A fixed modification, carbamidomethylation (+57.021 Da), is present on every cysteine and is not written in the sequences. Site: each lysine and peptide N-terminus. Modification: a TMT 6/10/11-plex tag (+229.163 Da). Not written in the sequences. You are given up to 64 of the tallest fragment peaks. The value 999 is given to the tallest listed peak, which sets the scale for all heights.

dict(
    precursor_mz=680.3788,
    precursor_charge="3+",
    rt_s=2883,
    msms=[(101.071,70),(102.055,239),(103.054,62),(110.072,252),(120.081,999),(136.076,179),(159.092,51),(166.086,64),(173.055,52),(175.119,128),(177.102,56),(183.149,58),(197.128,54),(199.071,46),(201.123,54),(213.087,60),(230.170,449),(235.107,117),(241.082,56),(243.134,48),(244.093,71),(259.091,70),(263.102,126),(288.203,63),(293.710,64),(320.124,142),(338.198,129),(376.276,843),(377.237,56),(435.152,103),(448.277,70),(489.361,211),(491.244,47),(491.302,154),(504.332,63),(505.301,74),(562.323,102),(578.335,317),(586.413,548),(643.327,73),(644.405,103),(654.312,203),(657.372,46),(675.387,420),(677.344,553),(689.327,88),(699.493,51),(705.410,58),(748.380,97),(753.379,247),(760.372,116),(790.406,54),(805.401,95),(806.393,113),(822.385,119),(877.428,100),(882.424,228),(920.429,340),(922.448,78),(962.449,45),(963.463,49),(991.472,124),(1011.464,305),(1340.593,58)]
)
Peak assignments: Imm-E = 102.055; Imm-Y = 136.076; intact tag = 230.170; y3++ = 293.710; y1 = 376.276; y2 = 489.361; b2 = 491.244; y3 = 586.413; b3 = 654.312; y4 = 699.493; b4 = 753.379; b5 = 882.424; b6 = 1011.464
Putative peptide: CTYVEEITDLPIK - 99%
PTMs: only the fixed ones; Error: +4.1 ppm; Matched intensity: 36%; Backbone bonds with an ion: 9 of 12; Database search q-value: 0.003; Organism: Homo sapiens; Precursor neutral mass: 2038.115 Da

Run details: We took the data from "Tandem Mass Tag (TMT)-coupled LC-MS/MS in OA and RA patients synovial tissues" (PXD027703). In terms of species, the sample is from Homo sapiens. Experimental condition: run type: fraction series; material: synovial tissue; mixed groups: rheumatoid arthritis pools and osteoarthritis pools; extract: high pH reversed-phase peptide fraction. Digestion was done with trypsin. Precursors were fragmented using HCD; instrument: Q Exactive.